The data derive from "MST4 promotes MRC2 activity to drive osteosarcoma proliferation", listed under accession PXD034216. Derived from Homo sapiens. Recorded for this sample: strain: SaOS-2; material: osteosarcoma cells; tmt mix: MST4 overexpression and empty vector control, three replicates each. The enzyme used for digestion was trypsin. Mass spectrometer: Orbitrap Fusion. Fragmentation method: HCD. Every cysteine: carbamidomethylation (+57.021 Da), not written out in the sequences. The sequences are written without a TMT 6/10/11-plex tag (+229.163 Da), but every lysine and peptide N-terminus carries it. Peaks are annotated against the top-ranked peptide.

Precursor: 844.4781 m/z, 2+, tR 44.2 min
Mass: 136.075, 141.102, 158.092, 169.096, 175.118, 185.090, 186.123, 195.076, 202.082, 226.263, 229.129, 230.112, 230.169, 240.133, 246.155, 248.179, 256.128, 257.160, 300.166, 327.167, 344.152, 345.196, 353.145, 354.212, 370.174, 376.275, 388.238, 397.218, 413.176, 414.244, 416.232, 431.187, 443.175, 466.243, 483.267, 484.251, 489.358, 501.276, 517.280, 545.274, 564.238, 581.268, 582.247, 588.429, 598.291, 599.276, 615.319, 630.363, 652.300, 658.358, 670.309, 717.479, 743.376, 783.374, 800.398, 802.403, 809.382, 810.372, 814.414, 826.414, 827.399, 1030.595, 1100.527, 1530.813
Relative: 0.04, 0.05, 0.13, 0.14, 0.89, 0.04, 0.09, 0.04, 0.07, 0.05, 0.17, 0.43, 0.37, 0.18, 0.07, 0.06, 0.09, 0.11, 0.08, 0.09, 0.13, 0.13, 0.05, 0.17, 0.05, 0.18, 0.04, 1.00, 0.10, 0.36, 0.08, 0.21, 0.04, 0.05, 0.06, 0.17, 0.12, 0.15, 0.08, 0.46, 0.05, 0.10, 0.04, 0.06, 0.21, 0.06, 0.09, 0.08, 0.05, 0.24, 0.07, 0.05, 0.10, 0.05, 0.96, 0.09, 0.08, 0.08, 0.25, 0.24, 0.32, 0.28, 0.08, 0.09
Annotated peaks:
  376.275 y1 +K
  489.358 y2 +L
  588.429 y3 +V
  1030.595 y7
  345.196 b1 +D
  416.232 b2 +A
  545.274 b3 +E
  658.358 b4 +L
  1100.527 b8
  388.238 a2
  517.280 a3
  630.363 a4
  230.169 cleaved tag
Peptide: DAELPSEEVLK
Est. probability: 99%
Mods: only the fixed ones | Chemical formula: C69[13C]8H128N14[15N]2O25 | Calculated monoisotopic mass: 1686.9446 Da | Precursor error: -1.7 ppm | Matched intensity: 21% | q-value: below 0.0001 | Protein: Reticulon-3 (RTN3, O95197) | Order taken from the database: P5-E8